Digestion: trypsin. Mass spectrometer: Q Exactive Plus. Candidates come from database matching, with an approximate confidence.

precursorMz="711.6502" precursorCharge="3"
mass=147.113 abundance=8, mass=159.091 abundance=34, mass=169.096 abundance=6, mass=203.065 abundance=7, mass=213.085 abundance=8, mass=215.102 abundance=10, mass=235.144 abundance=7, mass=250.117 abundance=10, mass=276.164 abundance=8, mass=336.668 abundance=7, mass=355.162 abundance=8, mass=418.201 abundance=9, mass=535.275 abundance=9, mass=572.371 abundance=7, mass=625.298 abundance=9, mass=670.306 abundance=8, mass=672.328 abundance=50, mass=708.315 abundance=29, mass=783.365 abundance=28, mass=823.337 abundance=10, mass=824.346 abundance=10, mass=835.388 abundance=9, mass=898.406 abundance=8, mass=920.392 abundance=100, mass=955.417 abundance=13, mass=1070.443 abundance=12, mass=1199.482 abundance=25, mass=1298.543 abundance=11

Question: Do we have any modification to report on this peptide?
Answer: Yes, the peptide carries carbamidomethylation on C2 and deamidation on N9.

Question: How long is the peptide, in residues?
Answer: It has 17 residues.

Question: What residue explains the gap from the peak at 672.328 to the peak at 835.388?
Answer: A residue mass of 163.063, that of tyrosine (Y), matches the observed gap of 163.060.

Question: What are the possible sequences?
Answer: KC(cam)VFHYVEN(deam)GDSAYWEK
Confidence: secure
Runners-up: nothing close

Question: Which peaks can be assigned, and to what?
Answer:
147.113	y1+
159.091	imm(W)
203.065	internal-DS
336.668	b5++
418.201	b6++
535.275	b4+
625.298	y4+
672.328	b5+
783.365	y6+
835.388	b6+
898.406	y7+
920.392	b15-H2O++
955.417	y8+
1070.443	y9+
1199.482	y10+
1298.543	y11+

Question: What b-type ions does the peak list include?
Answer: b4, b5 and b6.

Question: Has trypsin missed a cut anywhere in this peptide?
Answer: 1, on the C-terminal side of K1.